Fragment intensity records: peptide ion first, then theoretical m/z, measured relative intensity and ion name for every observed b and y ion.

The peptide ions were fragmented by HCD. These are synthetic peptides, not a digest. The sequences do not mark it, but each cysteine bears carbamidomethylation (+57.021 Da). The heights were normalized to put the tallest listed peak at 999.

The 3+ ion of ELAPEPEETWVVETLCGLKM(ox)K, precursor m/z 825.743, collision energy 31
147.113 74 y(1)
243.134 425 b(2)
268.167 85 y(4)++
294.148 128 y(2)
314.171 32 b(3)
422.243 42 y(3)
592.349 42 y(5)
597.815 32 y(10)++
647.349 32 y(11)++
752.379 117 y(6)
790.912 42 y(13)++
855.434 106 y(14)++
865.463 74 y(7)
919.955 42 y(15)++
966.511 159 y(8)
968.481 999 y(16)++
1081.529 308 y(18)++
1095.554 213 y(9)
1117.048 74 y(19)++
1194.622 223 y(10)
1293.691 149 y(11)
1479.770 32 y(12)

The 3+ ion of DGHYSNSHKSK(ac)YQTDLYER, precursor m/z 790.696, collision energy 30
175.119 280 y(1)
304.162 30 y(2)
310.115 999 b(3)
467.225 70 y(3)
473.178 290 b(4)
513.723 320 b(9)++
557.239 60 b(10)++
560.210 50 b(5)
580.309 350 y(4)
642.292 150 b(11)++
695.336 170 y(5)
723.823 160 b(12)++
736.873 370 y(11)++
761.285 110 b(7)
787.853 50 b(13)++
796.384 330 y(6)
805.402 140 y(12)++
848.918 130 y(13)++
895.890 50 b(15)++
898.344 150 b(8)
905.940 130 y(14)++
924.442 320 y(7)
949.456 609 y(15)++
952.432 40 b(16)++
1030.987 859 y(16)++
1087.505 490 y(8)
1257.611 170 y(9)
1344.643 549 y(10)
1472.738 60 y(11)

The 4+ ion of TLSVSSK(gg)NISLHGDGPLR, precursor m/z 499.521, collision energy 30
175.119 90 y(1)
215.139 350 b(2)
302.171 50 b(3)
376.196 260 y(7)++
442.277 250 y(4)
476.254 320 y(9)++
503.271 60 y(13)+++
532.281 420 y(14)+++
532.796 170 y(10)++
557.304 110 y(5)
565.304 120 y(15)+++
575.304 70 b(6)
589.817 370 y(11)++
594.315 250 y(16)+++
614.326 420 y(6)
710.886 180 y(12)++
751.385 250 y(7)
754.402 310 y(13)++
797.918 999 y(14)++
847.453 70 y(15)++
864.469 50 y(8)
951.501 160 y(9)
1178.628 50 y(11)

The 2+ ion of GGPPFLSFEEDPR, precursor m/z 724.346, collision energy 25
175.119 30 y(1)
212.103 120 b(3)
272.172 999 y(2)
309.156 30 b(4)
387.199 10 y(3)
456.224 100 b(5)
516.241 20 y(4)
569.308 300 b(6)
618.798 20 y(10)++
645.284 70 y(5)
656.340 80 b(7)
667.325 989 y(11)++
695.836 20 y(12)++
792.352 120 y(6)
803.409 30 b(8)
879.384 410 y(7)
932.451 20 b(9)
992.468 150 y(8)
1139.537 90 y(9)
1176.521 230 b(11)
1236.589 370 y(10)